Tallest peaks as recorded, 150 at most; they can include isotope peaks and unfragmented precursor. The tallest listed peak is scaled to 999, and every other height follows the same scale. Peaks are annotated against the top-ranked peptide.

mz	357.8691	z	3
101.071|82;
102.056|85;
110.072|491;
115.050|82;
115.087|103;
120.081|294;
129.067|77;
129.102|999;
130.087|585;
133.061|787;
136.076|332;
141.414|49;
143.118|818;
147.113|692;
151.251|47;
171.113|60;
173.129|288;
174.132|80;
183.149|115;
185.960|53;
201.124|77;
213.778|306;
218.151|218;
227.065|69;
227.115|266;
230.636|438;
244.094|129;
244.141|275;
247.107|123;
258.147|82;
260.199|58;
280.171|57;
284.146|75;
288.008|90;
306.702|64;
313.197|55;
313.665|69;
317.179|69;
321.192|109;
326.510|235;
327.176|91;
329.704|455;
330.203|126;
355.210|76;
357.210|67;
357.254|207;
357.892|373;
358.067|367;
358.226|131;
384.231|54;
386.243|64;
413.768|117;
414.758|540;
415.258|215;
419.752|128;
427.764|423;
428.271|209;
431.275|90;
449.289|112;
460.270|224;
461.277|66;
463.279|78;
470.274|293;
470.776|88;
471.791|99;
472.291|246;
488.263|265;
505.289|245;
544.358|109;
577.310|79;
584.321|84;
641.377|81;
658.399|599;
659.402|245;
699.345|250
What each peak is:
y1	147.113
y3	431.275
y4	544.358
y5	658.399
y5^2	329.704
y6^2	386.243
y7^2	414.758
b2	244.094
y1-H2O	129.102
y1-NH3	130.087
y2-NH3	258.147
y5-NH3	641.377
y5-NH3^2	321.192
y8-NH3^2	470.274
b2-NH3	227.065
Imm-Q	101.071
y5^2 M+1	330.203
y7^2 M+1	415.258
y8-NH3^2 M+1	470.776
y5 M+1	659.402
Best hit: DQGINIRQK, probability 0.99
Modifications: none
Chemical formula: C44H78N16O15
Calculated mass: 1070.5833 Da
Backbone bonds with an ion: 6 of 8
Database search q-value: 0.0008
Protein: Clathrin interactor 1 (Clint1, Q99KN9)
Residues: 131-139
Taxon: Mus musculus

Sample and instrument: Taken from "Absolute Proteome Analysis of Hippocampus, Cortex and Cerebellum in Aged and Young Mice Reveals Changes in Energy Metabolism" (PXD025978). This sample is of Mus musculus origin. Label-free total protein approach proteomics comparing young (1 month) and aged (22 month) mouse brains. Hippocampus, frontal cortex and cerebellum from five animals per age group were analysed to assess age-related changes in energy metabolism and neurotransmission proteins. Digestion: trypsin. Instrument: Q Exactive HF (fragmentation by HCD).